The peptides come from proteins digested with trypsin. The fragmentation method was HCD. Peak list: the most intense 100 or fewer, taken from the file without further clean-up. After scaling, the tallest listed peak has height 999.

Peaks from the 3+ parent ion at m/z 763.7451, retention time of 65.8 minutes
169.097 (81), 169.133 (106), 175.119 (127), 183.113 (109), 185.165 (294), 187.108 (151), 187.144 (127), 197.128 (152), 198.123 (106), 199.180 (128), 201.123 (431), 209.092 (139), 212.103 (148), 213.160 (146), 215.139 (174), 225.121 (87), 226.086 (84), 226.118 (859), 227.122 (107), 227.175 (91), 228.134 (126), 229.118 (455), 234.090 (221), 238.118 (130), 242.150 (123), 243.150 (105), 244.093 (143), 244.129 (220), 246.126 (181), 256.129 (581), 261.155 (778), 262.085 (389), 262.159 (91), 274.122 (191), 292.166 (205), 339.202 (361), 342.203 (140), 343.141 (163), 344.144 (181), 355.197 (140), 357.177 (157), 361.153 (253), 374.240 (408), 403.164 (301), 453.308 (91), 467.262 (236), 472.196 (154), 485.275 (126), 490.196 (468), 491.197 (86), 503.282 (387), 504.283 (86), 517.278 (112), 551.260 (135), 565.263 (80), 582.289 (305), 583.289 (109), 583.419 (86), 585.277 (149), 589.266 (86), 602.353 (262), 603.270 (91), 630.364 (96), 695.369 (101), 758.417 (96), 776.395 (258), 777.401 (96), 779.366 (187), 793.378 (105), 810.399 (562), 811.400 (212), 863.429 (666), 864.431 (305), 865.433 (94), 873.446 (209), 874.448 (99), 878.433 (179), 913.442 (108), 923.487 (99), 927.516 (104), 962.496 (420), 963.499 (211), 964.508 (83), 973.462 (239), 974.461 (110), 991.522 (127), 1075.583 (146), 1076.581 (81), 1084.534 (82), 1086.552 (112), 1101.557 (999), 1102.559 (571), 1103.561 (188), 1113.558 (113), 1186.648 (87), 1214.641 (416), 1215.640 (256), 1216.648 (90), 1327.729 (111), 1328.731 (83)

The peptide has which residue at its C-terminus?
Lysine [K].

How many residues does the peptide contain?
The peptide has 19 residues.

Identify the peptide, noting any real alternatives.
KYPQLQDLDILVSC(pam)VEINK, 90%

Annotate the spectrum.
y2-NH3 = 244.129; y2 = 261.155; y2 iso1 = 262.159; b2 = 292.166; int PQL = 339.202; int LDI = 342.203; int VSC(pam)-H2O = 343.141; int DLD = 344.144; int LQD = 357.177; int VSC(pam) = 361.153; y3 = 374.240; int C(pam)VE = 403.164; int PQLQ = 467.262; y4-H2O = 485.275; int SC(pam)VE = 490.196; int SC(pam)VE iso1 = 491.197; y4 = 503.282; y4 iso1 = 504.283; b4 = 517.278; int PQLQD = 582.289; int PQLQD iso1 = 583.289; y5 = 602.353; b5 = 630.364; int PQLQDL = 695.369; b6 = 758.417; y6 = 776.395; y6 iso1 = 777.401; y7 = 863.429; y7 iso1 = 864.431; y7 iso2 = 865.433; b7 = 873.446; b7 iso1 = 874.448; y8 = 962.496; y8 iso1 = 963.499; y8 iso2 = 964.508; y9 = 1075.583; y9 iso1 = 1076.581; b9-NH3 = 1084.534; b9 = 1101.557; b9 iso1 = 1102.559; b9 iso2 = 1103.561; a10 = 1186.648; b10 = 1214.641; b10 iso1 = 1215.640; b10 iso2 = 1216.648; b11 = 1327.729; b11 iso1 = 1328.731

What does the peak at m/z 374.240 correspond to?
m/z 374.240 is y3: the last 3 residues (INK), charge 1+.

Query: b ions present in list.
b2, b4, b5, b6, b7, b9, b10 and b11.

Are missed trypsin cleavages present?
The chain stayed uncut after K1, which makes 1.